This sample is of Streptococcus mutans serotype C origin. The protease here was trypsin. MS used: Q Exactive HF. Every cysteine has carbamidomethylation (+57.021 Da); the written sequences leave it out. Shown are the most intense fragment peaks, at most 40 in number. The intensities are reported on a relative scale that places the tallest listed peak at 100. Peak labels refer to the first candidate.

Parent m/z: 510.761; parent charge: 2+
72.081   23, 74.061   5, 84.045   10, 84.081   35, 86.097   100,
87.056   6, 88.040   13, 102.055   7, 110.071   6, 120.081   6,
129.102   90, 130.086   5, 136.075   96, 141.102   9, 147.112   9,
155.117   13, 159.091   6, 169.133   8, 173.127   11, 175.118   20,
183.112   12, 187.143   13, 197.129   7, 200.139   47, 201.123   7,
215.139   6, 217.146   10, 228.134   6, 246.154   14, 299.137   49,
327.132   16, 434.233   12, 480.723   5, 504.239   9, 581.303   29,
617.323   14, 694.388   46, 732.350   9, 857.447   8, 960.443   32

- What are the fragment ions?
  175.118 -> y1, 434.233 -> y4, 581.303 -> y5, 694.388 -> y6, 857.447 -> y7, 327.132 -> b2, 299.137 -> a2, 74.061 -> imm(T), 86.097 -> imm(L/I), 120.081 -> imm(F), 136.075 -> imm(Y)

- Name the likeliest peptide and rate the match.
  YYLFTASR
Assignment confidence: 99%
Looks chimeric with: NITLKPMDIEEAR (3+), giving 228.134 -> b2, 246.154 -> y2, 504.239 -> y4, 617.323 -> y5, 732.350 -> y6, 960.443 -> y8